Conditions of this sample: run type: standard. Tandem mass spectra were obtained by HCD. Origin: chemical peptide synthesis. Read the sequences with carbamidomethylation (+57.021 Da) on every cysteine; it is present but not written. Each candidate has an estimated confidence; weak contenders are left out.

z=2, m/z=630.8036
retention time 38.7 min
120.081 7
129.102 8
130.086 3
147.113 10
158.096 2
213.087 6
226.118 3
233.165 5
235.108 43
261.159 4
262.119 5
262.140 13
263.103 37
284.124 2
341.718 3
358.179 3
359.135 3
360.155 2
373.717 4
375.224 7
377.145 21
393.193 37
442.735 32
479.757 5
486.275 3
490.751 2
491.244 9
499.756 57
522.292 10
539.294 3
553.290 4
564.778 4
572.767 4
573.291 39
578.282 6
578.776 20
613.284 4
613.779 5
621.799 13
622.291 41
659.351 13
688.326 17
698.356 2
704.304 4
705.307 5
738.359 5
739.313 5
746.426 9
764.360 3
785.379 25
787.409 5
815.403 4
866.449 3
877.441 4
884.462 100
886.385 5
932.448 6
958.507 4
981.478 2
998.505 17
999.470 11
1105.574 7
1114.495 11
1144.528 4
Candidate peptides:
  DFNPQHFLDK, probability 0.99
Bond coverage: 9 of 9; Neutral mass: 1259.593 Da
What each peak is:
120.081 7 immonium F
129.102 8 y1-H2O
130.086 3 y1-NH3
147.113 10 y1
158.096 2 ?
213.087 6 ?
226.118 3 int. PQ
233.165 5 int. FL-CO
235.108 43 a2
261.159 4 int. FL
262.119 5 int. FN
262.140 13 y2
263.103 37 b2
284.124 2 ?
341.718 3 ?
358.179 3 ?
359.135 3 b3-H2O
360.155 2 ?
373.717 4 ?
375.224 7 y3
377.145 21 b3
393.193 37 ?
442.735 32 y7++
479.757 5 ?
486.275 3 ?
490.751 2 y8-H2O++
491.244 9 y8-NH3++
499.756 57 y8++
522.292 10 y4
539.294 3 ?
553.290 4 ?
564.778 4 y9-NH3++
572.767 4 ?
573.291 39 y9++
578.282 6 ?
578.776 20 ?
613.284 4 ?
613.779 5 ?
621.799 13 precursor-H2O++
622.291 41 precursor-NH3++
659.351 13 y5
688.326 17 ?
698.356 2 ?
704.304 4 ?
705.307 5 ?
738.359 5 int. PQHFLD
739.313 5 b6
746.426 9 ?
764.360 3 ?
785.379 25 ?
787.409 5 y6
815.403 4 ?
866.449 3 y7-H2O
877.441 4 ?
884.462 100 y7
886.385 5 b7
932.448 6 ?
958.507 4 ?
981.478 2 y8-NH3
998.505 17 y8
999.470 11 b8
1105.574 7 ?
1114.495 11 b9
1144.528 4 ?